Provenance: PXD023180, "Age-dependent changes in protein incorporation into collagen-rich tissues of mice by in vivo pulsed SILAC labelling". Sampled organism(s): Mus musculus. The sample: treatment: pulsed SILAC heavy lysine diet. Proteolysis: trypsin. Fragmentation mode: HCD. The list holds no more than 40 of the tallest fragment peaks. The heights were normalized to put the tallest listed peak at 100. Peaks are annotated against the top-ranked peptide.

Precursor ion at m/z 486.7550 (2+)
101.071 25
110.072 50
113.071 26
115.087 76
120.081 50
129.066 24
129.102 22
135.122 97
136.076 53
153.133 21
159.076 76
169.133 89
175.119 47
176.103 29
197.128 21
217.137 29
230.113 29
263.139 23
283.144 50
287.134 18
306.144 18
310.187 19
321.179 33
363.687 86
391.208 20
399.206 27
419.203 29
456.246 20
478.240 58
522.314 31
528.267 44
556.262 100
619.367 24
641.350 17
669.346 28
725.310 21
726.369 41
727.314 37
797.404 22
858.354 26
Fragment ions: 556.262 y5-17, 478.240 p-17^2+, 528.267 b5, 669.346 y6-17, 101.071 imm(Q), 287.134 b3, 641.350 b6
Candidates: {"TNALQISEP": "weak, 40%", "none of these": "weak, 60%"}